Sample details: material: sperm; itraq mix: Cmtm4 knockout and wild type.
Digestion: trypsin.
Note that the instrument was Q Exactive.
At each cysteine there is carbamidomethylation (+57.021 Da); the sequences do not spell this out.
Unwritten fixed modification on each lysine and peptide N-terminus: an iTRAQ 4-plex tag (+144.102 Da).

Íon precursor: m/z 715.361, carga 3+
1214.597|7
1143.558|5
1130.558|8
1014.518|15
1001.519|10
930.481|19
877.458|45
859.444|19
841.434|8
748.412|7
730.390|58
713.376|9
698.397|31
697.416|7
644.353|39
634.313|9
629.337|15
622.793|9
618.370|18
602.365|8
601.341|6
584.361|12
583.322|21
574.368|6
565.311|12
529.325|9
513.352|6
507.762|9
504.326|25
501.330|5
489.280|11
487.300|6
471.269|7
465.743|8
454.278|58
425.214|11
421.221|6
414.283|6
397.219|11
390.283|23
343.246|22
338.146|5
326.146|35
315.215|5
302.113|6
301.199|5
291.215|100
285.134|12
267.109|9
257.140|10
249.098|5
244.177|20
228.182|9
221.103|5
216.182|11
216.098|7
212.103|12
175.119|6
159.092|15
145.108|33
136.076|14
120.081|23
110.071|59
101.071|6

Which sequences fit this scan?
VVWDSQAAEHFFEYK (very high, 99%)

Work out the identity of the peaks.
y1 = 291.215; H immonium = 110.071; y4 = 730.390; y2 = 454.278; y5 = 877.458; b4 = 644.353; whole tag = 145.108; F immonium = 120.081; b2 = 343.246; y3 = 583.322; b1 = 244.177; b6 = 859.444; b7 = 930.481; W immonium = 159.092; y6 = 1014.518; Y immonium = 136.076; y3-H2O = 565.311; int HF = 285.134; a1 = 216.182; int HF-CO = 257.140; b8 = 1001.519; b5-H2O = 713.376; y6 2+ = 507.762; b3 = 529.325; int EH = 267.109; b10 2+ = 634.313; b9 = 1130.558; b6-H2O = 841.434; int SQ = 216.098; y8 = 1214.597; int WD = 302.113; Q immonium = 101.071; int AEH = 338.146; int EH-H2O = 249.098; y7 = 1143.558; a3 = 501.330

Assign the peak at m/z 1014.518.
What appears at m/z 1014.518 is y6, namely the last 6 residues (HFFEYK), charge 1+.